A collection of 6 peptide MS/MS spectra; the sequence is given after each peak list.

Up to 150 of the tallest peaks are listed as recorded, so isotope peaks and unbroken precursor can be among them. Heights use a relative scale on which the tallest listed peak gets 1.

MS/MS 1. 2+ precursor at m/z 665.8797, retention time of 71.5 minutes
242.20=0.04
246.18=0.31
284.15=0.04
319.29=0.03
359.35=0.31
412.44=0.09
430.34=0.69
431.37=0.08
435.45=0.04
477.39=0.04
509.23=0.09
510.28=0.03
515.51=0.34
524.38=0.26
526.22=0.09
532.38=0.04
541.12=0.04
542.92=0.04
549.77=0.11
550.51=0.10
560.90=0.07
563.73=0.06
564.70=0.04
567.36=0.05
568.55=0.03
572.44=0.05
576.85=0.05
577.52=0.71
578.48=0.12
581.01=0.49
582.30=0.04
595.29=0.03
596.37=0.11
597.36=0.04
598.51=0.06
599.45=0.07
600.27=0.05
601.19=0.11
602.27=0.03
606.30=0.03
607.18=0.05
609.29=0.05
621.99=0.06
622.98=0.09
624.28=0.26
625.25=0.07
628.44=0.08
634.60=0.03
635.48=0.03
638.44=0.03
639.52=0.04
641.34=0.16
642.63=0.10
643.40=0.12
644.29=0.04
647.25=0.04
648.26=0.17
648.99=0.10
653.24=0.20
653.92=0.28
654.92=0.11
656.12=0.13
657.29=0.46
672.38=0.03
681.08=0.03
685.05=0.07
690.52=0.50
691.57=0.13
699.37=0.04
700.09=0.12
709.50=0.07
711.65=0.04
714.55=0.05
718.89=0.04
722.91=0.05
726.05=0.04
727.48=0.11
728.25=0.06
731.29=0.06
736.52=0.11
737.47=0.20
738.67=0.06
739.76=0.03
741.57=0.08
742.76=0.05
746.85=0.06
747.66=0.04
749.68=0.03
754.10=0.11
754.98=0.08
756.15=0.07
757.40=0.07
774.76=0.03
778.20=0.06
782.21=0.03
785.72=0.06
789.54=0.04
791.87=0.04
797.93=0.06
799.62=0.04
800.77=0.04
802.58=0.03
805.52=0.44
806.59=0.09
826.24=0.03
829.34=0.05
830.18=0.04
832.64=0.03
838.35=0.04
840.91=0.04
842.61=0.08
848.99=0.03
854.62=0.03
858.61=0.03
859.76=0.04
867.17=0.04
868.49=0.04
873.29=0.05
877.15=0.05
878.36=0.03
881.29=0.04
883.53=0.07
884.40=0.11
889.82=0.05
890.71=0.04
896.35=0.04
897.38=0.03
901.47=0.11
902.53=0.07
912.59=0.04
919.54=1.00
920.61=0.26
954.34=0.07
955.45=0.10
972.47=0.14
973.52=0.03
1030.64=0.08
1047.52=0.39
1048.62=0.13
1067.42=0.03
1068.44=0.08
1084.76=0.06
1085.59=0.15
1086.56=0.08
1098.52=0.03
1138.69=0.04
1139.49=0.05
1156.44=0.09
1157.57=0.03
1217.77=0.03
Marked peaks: y2+ 246.18 | b3+ 284.15 | y3+ 359.35 | y4+ 430.34 | y4+ M+1 431.37 | b5-NH3+ 509.23 | b5-NH3+ M+1 510.28 | y9-H2O++ 515.51 | y9++ 524.38 | b5+ 526.22 | y5+ 577.52 | y5+ M+1 578.48 | y10++ 581.01 | b6-NH3+ 624.28 | b6-NH3+ M+1 625.25 | b6+ 641.34 | precursor-H2O++ 657.29 | y6+ 690.52 | y6+ M+1 691.57 | b7-H2O+ 736.52 | b7-NH3+ 737.47 | y7+ 805.52 | y7+ M+1 806.59 | b8-H2O+ 883.53 | b8-NH3+ 884.40 | b8+ 901.47 | y8+ 919.54 | y8+ M+1 920.61 | b9-NH3+ 955.45 | b9+ 972.47 | b9+ M+1 973.52 | y9+ 1047.52 | y9+ M+1 1048.62 | b10+ 1085.59 | b10+ M+1 1086.56 | b11-H2O+ 1138.69 | y11+ 1217.77
Shortlist:
1) LGLQNDLFALAR	0.99
Matched intensity: 57% | Precursor neutral mass: 1329.745 Da | Residues whose order the peaks leave open: A11-R12

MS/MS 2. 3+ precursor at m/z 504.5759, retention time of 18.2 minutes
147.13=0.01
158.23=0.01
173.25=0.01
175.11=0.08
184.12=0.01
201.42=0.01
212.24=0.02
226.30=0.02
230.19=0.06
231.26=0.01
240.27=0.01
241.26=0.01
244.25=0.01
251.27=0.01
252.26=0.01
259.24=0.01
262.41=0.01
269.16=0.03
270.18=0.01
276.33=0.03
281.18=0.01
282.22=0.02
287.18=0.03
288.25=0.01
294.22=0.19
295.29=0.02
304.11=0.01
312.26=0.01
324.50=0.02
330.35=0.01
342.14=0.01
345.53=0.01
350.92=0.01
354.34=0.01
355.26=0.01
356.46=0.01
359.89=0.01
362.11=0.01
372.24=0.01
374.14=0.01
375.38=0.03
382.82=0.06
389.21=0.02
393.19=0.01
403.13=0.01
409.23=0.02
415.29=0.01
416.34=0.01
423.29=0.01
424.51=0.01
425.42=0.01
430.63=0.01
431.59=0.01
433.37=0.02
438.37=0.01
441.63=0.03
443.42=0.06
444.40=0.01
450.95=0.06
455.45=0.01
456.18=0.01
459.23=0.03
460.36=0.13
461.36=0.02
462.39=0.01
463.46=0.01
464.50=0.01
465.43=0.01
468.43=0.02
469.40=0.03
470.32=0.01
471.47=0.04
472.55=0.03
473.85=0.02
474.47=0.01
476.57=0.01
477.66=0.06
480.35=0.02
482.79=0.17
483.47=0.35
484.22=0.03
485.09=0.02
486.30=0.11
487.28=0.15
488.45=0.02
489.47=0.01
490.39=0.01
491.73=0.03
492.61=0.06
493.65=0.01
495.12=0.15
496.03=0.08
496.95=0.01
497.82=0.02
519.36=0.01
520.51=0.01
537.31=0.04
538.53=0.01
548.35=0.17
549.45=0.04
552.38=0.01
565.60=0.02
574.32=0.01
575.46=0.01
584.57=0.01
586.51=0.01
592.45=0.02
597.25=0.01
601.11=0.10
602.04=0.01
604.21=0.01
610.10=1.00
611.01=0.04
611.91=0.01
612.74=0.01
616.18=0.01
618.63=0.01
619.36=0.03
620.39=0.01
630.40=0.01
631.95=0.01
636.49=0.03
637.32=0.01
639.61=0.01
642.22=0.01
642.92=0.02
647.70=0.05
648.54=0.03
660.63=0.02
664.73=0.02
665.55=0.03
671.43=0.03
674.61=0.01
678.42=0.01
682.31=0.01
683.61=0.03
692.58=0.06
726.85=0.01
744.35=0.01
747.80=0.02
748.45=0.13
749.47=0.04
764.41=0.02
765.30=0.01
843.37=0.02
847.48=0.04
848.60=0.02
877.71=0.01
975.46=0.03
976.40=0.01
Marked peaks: b2-NH3+ 287.18 | y2+ 294.22 | y6++ 382.82 | y3+ 409.23 | y8++ 482.79 | y4+ 537.31 | b4+ 548.35 | b4+ M+1 549.45 | b10++ 610.10 | b5+ 619.36 | b5+ M+1 620.39 | y5+ 665.55 | b11++ 683.61 | b6+ 748.45 | b6+ M+1 749.47 | b7+ 847.48 | b7+ M+1 848.60 | b8+ 975.46 | b8+ M+1 976.40
Shortlist:
1) RFEDAEVQKDM[Oxidation]K	0.99
Matched intensity: 40% | Precursor neutral mass: 1510.706 Da | Residues whose order the peaks leave open: R1-D4

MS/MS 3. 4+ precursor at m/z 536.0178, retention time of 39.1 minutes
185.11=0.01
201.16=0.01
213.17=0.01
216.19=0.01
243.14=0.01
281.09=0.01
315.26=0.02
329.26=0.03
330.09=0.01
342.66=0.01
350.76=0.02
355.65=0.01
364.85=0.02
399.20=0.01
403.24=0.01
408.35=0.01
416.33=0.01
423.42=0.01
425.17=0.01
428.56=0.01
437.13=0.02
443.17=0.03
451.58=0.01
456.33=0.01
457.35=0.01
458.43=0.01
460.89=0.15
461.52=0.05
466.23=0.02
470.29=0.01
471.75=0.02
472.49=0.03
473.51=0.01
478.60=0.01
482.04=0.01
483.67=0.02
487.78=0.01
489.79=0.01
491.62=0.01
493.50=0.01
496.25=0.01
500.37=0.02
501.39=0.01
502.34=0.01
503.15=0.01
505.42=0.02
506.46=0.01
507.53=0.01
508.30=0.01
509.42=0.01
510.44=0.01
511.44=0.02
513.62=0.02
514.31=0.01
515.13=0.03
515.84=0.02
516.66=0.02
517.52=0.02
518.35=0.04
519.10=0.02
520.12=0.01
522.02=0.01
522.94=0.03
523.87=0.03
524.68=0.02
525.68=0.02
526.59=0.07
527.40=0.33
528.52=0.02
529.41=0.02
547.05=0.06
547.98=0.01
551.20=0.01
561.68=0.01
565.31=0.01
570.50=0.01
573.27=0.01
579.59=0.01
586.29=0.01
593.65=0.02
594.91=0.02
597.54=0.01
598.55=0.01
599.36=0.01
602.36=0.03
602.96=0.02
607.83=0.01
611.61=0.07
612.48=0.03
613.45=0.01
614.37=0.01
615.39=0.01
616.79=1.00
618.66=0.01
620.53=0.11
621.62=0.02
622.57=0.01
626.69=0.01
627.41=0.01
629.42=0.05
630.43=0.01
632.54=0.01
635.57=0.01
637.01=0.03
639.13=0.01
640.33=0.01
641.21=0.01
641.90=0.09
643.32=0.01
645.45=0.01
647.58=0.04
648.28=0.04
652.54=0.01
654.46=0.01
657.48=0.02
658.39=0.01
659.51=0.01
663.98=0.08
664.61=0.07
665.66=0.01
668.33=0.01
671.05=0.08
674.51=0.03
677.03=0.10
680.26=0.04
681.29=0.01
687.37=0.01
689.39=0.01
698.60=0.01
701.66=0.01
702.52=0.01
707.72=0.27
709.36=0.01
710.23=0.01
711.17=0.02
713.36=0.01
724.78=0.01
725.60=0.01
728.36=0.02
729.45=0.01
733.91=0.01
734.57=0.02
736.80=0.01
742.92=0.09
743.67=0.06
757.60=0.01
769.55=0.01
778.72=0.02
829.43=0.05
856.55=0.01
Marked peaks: b3+ 329.26 | y7++ 460.89 | b17-H2O+++ 616.79 | y10++ 620.53 | y17-H2O+++ 641.90 | y11++ 663.98 | y18+++ 677.03 | y12++ 707.72 | b7+ 728.36 | b7+ M+1 729.45 | y13++ 742.92
Shortlist:
1) LSKQEAASSFGDDRM[Oxidation]LIEK	0.99
Matched intensity: 42% | Precursor neutral mass: 2140.042 Da | Residues whose order the peaks leave open: S2-K3, Q4-A6, F10-D12, D13-K19

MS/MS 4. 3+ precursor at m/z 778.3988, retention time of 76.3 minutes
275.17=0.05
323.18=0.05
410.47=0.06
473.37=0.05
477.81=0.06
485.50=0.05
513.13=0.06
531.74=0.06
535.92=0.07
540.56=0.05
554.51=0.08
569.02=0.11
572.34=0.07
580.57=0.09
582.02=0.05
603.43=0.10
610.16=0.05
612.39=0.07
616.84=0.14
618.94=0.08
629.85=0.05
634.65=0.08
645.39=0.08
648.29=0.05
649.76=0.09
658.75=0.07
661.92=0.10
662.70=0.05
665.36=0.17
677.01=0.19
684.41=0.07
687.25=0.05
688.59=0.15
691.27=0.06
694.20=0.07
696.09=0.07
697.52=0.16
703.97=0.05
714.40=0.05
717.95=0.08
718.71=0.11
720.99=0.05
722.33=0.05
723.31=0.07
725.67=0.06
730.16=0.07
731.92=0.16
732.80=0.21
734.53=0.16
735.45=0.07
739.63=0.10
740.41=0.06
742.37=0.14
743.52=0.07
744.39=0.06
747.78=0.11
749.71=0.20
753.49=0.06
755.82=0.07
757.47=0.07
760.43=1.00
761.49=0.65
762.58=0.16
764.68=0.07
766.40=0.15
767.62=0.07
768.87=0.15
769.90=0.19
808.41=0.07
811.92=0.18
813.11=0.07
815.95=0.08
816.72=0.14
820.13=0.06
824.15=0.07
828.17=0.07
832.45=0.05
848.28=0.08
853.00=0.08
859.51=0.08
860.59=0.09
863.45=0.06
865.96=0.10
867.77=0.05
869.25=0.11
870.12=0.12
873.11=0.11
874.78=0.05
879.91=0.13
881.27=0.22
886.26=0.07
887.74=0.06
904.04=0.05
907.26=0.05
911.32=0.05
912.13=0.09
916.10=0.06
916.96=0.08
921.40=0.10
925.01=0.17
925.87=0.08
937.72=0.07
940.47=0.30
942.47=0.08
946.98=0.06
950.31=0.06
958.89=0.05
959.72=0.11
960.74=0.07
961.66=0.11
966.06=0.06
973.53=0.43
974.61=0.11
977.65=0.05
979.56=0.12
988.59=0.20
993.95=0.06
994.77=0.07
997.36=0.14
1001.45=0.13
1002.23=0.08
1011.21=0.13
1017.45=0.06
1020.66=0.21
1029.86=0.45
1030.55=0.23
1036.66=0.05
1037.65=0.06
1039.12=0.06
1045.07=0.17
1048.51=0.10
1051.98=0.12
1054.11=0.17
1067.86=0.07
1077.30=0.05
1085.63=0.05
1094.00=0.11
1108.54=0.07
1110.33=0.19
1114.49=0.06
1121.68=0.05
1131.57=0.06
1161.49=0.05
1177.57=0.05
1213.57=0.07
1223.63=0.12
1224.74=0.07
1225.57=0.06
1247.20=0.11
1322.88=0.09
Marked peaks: y2+ 275.17 | y11++ 661.92 | b6+ or y12++ 697.52 | y13++ 732.80 | y7+ 832.45 | b17++ 916.96 | b9+ 940.47 | y8+ 961.66 | b18++ 973.53 | y18++ 997.36 | b19++ 1029.86 | y19++ 1054.11 | b20++ 1094.00 | y9+ 1108.54 | y10+ 1223.63 | y10+ M+1 1224.74
Shortlist:
1) ILILDEATAAVDM[Oxidation]ETDDLIQK	0.99
Matched intensity: 16% | Precursor neutral mass: 2332.175 Da | Residues whose order the peaks leave open: L4-T8, T15-D17

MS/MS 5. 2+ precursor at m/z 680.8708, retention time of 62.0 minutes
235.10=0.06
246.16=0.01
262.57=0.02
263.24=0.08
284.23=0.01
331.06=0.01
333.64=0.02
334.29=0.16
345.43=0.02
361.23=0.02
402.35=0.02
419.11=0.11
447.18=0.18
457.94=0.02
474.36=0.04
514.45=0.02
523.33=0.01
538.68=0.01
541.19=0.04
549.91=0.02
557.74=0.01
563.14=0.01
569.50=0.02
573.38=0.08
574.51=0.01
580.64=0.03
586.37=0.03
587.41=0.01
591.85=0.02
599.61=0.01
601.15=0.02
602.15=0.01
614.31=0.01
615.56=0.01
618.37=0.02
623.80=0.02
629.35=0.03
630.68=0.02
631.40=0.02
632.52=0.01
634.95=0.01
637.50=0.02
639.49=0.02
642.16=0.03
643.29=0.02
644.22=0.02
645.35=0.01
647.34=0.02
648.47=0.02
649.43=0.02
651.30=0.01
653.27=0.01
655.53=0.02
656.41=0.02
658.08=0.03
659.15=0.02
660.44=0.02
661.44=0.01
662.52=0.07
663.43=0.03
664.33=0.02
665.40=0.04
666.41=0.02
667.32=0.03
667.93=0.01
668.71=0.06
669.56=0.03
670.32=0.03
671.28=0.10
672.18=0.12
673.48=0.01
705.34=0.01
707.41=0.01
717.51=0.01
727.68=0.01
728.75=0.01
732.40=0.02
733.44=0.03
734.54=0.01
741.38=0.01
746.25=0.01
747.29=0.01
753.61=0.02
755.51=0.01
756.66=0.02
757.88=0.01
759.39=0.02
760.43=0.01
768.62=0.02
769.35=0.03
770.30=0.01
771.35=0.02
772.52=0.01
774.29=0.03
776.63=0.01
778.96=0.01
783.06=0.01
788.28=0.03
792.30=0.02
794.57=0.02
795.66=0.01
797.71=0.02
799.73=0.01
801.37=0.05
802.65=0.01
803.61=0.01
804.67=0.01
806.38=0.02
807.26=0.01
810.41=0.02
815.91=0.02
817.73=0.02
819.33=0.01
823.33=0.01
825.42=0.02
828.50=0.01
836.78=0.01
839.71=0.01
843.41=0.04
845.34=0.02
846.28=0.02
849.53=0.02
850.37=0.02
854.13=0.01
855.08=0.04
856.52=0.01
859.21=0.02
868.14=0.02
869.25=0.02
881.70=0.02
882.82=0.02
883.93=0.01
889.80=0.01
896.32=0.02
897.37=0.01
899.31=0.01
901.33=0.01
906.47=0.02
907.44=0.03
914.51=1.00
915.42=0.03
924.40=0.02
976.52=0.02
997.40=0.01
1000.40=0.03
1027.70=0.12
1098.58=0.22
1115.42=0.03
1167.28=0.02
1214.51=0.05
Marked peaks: a2+ 235.10 | b2+ 263.24 | b3+ 334.29 | a4+ 419.11 | b4+ 447.18 | y5+ 573.38 | y5+ M+1 574.51 | y6-H2O+ 670.32 | y6-NH3+ 671.28 | precursor-H2O++ 672.18 | b7+ 788.28 | y8+ 914.51 | y8+ M+1 915.42 | y9+ 1027.70 | y10+ 1098.58 | b11+ 1214.51
Shortlist:
1) VYALPEDIVDVK	0.99
Matched intensity: 48% | Precursor neutral mass: 1359.727 Da | Residues whose order the peaks leave open: V1-Y2, P5-D7, I8-V11

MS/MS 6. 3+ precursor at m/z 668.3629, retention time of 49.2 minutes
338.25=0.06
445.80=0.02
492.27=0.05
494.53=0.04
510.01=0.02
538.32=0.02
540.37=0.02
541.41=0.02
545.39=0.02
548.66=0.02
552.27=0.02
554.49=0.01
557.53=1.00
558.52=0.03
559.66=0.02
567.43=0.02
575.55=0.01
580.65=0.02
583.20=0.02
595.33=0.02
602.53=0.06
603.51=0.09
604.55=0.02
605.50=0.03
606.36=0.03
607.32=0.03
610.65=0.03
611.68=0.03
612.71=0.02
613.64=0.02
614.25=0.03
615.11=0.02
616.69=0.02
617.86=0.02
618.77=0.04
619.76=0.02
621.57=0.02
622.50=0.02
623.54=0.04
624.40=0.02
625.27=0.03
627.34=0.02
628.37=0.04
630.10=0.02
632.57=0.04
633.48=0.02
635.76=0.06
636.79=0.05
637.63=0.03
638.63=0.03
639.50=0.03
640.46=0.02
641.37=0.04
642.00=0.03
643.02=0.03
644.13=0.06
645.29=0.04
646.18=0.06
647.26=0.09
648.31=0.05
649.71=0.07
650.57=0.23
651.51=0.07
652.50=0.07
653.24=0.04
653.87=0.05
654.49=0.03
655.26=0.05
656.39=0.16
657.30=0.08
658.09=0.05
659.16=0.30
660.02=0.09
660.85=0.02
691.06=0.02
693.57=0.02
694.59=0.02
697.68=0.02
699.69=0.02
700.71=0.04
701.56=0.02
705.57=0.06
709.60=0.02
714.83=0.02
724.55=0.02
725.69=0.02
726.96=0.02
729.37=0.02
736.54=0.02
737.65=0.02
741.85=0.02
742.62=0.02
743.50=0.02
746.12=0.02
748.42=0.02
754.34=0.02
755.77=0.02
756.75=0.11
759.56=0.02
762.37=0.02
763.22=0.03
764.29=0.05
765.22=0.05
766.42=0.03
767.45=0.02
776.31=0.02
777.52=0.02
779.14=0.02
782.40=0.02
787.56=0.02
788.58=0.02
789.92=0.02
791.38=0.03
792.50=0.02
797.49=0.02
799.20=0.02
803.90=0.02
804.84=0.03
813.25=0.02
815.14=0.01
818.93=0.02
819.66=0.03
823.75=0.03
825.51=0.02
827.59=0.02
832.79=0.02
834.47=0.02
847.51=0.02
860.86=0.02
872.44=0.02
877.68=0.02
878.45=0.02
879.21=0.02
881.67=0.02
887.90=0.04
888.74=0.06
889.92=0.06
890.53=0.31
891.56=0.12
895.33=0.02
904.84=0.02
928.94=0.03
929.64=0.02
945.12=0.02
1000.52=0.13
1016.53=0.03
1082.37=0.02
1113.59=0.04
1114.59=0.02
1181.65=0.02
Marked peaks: y4+ 492.27 | y10++ 557.53 | y5-NH3+ 603.51 | y5-NH3+ M+1 604.55 | b5+ 606.36 | b6+ 705.57 | b14++ 756.75 | y7+ 791.38 | b8+ 890.53 | b8+ M+1 891.56 | y9+ 1016.53 | y10+ 1113.59 | y10+ M+1 1114.59
Shortlist:
1) LHIIEVGQPPQGNQPFTK	0.99
Matched intensity: 30% | Precursor neutral mass: 2002.067 Da | Residues whose order the peaks leave open: L1-E5, G7-Q8, P10-Q11, G12-Q14, P15-K18

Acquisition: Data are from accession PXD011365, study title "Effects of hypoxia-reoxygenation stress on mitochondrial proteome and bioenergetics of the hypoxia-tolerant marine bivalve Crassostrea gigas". The sample originates from Magallana gigas. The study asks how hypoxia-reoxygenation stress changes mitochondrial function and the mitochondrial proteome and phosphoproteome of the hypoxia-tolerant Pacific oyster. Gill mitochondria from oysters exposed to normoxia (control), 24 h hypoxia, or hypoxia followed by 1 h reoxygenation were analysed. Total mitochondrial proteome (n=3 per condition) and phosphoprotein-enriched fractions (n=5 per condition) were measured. Proteins were cut into peptides with trypsin. The experiment used CID for fragmentation. Fragment m/z values are accurate only to about 0.5.